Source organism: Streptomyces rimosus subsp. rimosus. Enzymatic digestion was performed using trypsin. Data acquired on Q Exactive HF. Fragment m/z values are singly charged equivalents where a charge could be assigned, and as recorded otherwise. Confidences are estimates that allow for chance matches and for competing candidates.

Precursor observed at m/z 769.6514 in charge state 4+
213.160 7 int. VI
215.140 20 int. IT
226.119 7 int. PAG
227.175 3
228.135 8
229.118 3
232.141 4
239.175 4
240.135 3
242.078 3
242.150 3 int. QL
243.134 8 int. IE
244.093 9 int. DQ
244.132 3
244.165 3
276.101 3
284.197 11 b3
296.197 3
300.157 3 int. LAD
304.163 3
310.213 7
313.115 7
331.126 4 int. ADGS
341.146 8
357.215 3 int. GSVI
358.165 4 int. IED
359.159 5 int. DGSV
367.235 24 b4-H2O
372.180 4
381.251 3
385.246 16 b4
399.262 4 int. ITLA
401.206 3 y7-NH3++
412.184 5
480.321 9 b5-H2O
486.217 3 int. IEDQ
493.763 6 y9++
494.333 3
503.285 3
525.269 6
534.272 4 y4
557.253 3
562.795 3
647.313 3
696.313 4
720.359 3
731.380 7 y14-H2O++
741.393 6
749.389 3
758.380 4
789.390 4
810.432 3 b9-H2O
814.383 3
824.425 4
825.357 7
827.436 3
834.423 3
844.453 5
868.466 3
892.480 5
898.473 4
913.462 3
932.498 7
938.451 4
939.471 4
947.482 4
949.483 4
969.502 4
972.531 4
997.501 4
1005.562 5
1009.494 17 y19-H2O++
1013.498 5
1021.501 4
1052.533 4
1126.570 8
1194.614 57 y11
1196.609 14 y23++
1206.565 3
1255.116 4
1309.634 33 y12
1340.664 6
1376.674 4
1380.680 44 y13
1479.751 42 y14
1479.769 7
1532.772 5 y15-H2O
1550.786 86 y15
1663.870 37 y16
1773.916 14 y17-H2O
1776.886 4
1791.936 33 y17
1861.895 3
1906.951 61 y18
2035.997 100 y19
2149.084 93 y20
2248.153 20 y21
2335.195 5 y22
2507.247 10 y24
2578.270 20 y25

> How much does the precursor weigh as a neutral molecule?
3074.576 Da, the result of (m/z minus 1.00728) times 4.

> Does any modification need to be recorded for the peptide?
Nope.

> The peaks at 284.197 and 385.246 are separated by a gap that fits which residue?
The interval measures 101.049 and matches threonine (T), residue mass 101.048.

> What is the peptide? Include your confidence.
AVITLADGSVIEDQLAVADAHPAGARPFDR
Match confidence: 99%
Alternative assignments: n/a

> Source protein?
2-methylcitrate dehydratase (prpD, A0ABY3YSM0), residues 411 to 440.

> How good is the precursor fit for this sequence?
Theoretical m/z 769.6519; mass error -0.7 ppm.